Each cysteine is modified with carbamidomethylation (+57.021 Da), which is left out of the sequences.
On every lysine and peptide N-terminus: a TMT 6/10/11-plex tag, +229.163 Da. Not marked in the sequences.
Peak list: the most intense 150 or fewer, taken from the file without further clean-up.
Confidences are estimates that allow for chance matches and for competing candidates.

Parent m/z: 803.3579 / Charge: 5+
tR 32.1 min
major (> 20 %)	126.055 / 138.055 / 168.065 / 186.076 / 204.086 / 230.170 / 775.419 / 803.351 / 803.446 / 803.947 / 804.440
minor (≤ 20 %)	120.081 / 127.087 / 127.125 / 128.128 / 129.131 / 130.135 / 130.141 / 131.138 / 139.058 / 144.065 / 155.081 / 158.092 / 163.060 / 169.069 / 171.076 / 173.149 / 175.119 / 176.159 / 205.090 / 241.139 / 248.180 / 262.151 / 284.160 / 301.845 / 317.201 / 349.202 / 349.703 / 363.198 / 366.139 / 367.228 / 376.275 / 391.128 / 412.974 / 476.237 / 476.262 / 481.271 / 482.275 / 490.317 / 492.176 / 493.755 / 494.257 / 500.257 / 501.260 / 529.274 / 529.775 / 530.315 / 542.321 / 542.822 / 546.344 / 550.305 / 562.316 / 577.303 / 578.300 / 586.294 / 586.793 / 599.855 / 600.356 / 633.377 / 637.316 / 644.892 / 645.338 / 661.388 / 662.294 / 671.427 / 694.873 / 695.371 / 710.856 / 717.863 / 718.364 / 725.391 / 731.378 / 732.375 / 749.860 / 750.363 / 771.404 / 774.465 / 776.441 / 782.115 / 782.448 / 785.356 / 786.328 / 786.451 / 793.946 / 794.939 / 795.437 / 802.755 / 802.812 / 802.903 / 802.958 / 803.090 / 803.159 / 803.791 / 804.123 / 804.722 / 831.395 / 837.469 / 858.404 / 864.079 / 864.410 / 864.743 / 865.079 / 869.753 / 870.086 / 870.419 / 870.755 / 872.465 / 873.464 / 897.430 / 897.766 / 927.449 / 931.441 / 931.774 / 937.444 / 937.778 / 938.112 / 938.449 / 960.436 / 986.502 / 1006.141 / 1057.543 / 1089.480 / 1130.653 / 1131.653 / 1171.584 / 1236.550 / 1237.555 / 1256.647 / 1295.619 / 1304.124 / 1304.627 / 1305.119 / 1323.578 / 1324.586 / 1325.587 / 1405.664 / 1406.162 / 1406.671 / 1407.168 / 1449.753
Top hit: HNPFFNANISFEEGHHHTSR with an N-glycan of about 1404 Da, composition not settled, taking the precursor as the M+2 isotope peak
Chance of being right: 0.90
Fragment annotation: 138.06 (HexNAc fragment), 204.09 (HexNAc), 230.17 (cleaved tag), 168.07 (HexNAc-2H2O), 186.08 (HexNAc-H2O), 802.96 (precursor^5), 128.13 (reporter ion), 130.14 (reporter ion), 481.27 (b2), 127.13 (reporter ion), 129.13 (reporter ion), 131.14 (reporter ion), 130.14 (reporter ion), 366.14 (HexHexNAc), 500.26 (y4), 144.07 (HexNAc fragment), 637.32 (y5), 870.09 (Y0+++ iso1), 363.20 (y3), 175.12 (y1), 367.23 (b1), 869.75 (Y0+++), 1406.67 (Y1++ iso2), 870.42 (Y0+++ iso2), 1323.58 (y11), 205.09 (HexNAc iso1), 1406.16 (Y1++ iso1), 725.39 (b4), 831.40 (y7), 139.06 (HexNAc fragment iso1), 120.08 (Imm-F), 493.76 (b6++), 960.44 (y8), 662.29 (y11++), 529.27 (b7++), 1089.48 (y9), 1324.59 (y11 iso1), 586.29 (b8++), 937.44 (Y1+++), 586.79 (b8++ iso1), 1405.66 (Y1++), 873.46 (b5 iso1), 241.14 (b2++), 1304.63 (Y0++ iso1), 872.47 (b5), 501.26 (y4 iso1), 1305.12 (Y0++ iso2), 1407.17 (Y1++ iso3), 1057.54 (b7), 1171.58 (b8), 1236.55 (y10), 494.26 (b6++ iso1), 262.15 (y2), 870.76 (Y0+++ iso3), 803.16 (precursor^5 iso1), 482.28 (b2 iso1), 169.07 (HexNAc-2H2O iso1), 158.09 (y1-NH3), 529.78 (b7++ iso1), 986.50 (b6), 1237.56 (y10 iso1), 1304.12 (Y0++), 1325.59 (y11 iso2)

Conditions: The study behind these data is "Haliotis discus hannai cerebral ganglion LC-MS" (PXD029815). The biological source of the sample is Haliotis discus hannai. Ganglia lysed in urea/SDS buffer, trypsin digested, desalted, TMT 10-plex labelled, high-pH C18 fractionated into 10 fractions; EASY-nLC 1200 with Q Exactive HF-X, positive DDA, top-40 HCD. Proteins were proteolysed with trypsin. Fragmented using HCD.